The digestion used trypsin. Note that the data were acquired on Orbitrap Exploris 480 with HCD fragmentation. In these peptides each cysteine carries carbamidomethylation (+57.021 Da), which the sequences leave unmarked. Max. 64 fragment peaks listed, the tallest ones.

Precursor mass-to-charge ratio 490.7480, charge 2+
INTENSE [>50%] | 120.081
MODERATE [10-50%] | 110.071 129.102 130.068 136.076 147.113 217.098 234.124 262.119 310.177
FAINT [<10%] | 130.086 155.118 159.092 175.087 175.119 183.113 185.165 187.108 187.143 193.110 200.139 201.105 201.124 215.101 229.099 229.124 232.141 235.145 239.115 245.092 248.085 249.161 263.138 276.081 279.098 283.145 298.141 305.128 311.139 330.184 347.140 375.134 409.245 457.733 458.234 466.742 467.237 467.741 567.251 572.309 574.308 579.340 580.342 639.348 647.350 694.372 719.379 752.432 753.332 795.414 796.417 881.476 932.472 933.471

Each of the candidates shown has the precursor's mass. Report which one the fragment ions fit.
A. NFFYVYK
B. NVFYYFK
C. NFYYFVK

A: NFFYVYK. Number of matched b and y ions: 6 for A, 1 for B and 3 for C.

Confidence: almost certain, 99%
Assignments: y1+ = 147.113 | y2+ = 310.177 | y3+ = 409.245 | y4+ = 572.309 | y5+ = 719.379 | b2+ = 262.119 | y1-H2O+ = 129.102 | y1-NH3+ = 130.086 | b2-NH3+ = 245.092 | a2+ = 234.124 | int YV-CO = 235.145 | int YV = 263.138 | int FY-CO = 283.145 | int FY = 311.139 | immonium F = 120.081 | immonium Y = 136.076